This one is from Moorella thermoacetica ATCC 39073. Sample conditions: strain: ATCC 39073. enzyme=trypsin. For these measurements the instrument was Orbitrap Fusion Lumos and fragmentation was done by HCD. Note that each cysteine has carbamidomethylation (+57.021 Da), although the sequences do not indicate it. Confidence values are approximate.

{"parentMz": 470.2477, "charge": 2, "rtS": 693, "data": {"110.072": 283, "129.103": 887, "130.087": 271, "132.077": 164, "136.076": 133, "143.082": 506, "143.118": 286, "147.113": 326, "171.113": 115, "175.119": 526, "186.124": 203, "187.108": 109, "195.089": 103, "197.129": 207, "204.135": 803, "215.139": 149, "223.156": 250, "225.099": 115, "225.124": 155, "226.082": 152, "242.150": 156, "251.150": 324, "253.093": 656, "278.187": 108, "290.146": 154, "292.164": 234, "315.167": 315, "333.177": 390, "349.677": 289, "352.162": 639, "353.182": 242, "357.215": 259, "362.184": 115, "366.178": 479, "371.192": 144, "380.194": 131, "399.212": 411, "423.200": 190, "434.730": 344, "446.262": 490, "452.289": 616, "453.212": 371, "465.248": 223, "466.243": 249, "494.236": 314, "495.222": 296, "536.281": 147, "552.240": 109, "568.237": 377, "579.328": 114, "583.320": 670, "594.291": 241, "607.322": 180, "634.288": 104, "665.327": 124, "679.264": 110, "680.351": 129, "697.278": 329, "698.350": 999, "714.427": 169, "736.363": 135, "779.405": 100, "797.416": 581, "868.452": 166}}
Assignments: y1 +K at 147.113, y2 +G at 204.135, y3 +E at 333.177, y4 +I at 446.262, y5 +H at 583.320, y5++ at 292.164, y6 +N[Deamidated] at 698.350, y6++ at 349.677, y7 +V at 797.416, y7++ at 399.212, y8 +A at 868.452, y8++ at 434.730, b2 +AA at 143.082, b3 +V at 242.150, b5 +N[Deamidated]H at 494.236, b6 +I at 607.322, b7 +E at 736.363, y1-H2O at 129.103, y1-NH3 at 130.087, y2-H2O at 186.124, y2-NH3 at 187.108, y3-H2O at 315.167, y7-H2O at 779.405, a5 at 466.243, a6 at 579.328, internal AV-CO at 143.118, internal AV at 171.113, internal HI-CO at 223.156, internal N[Deamidated]H-CO at 225.099, internal HI at 251.150, internal N[Deamidated]H at 253.093, internal VN[Deamidated]H at 352.162, internal HIE-H2O at 362.184, internal N[Deamidated]HI at 366.178, internal HIE at 380.194, internal AVN[Deamidated]H at 423.200, internal VN[Deamidated]HI at 465.248, internal N[Deamidated]HIE at 495.222, Imm-H at 110.072
Match: AAVN[Deamidated]HIEGK [near certain, 99%]
PTMs: deamidation on N4
Monoisotopic mass: 938.4821 Da
Measured neutral mass: 938.481 Da
Order taken from the database: none